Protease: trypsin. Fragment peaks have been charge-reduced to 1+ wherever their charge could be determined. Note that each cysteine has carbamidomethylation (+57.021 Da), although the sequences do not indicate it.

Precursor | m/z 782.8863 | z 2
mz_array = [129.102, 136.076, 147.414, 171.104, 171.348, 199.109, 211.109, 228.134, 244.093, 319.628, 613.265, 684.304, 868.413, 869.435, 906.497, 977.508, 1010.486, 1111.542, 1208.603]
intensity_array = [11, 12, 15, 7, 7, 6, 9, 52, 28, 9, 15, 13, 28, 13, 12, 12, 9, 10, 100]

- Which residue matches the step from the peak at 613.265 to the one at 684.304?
  The peaks are 71.039 apart, matching alanine (A) with residue mass 71.037.

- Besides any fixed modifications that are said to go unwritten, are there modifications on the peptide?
  No.

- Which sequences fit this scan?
  INEPTAAALAYGMDK
Chance of being right: 99%

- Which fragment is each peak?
  129.102 = y1-H2O+ | 136.076 = immonium Y | 199.109 = internal PT | 211.109 = b2-NH3+ | 228.134 = b2+ | 244.093 = internal NE | 613.265 = y5+ | 684.304 = y6+ | 868.413 = y8+ | 1010.486 = y10+ | 1111.542 = y11+ | 1208.603 = y12+